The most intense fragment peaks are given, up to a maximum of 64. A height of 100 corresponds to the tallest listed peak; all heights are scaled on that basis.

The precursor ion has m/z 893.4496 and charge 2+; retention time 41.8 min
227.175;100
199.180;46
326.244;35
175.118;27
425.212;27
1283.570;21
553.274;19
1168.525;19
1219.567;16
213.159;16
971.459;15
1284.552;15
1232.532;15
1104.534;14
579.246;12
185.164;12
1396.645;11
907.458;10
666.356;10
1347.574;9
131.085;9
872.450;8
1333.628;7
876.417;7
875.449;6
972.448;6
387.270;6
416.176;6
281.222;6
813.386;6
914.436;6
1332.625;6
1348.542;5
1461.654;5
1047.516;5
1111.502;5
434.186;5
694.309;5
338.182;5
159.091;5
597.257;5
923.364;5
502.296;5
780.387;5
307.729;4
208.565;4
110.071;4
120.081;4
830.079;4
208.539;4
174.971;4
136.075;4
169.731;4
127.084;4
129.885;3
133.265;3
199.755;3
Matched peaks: y1 +R 175.118 | y2 +Y 338.182 | y3 +S 425.212 | y4 +Q 553.274 | y5 +I 666.356 | y6 +M[Oxidation] 813.386 | y7 +T 914.436 | y8 +G 971.459 | y11 +GGM[Oxidation] 1232.532 | y12 +D 1347.574 | b2 +IL 227.175 | b3 +V 326.244 | b9 872.450 | y8-CH4SO 907.458 | y12-CH4SO 1283.570 | y13-CH4SO 1396.645 | a2 199.180 | internal LV-CO 185.164 | internal LV 213.159 | immonium Y 136.075
Candidate peptides: {"ILVLDGGM[Oxidation]GTM[Oxidation]IQSYR": "99%"}
Monoisotopic mass: 1784.8801 Da
Bonds covered: 12 of 15

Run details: Cleavage enzyme: trypsin. Mass spectrometer Q Exactive, fragmentation HCD.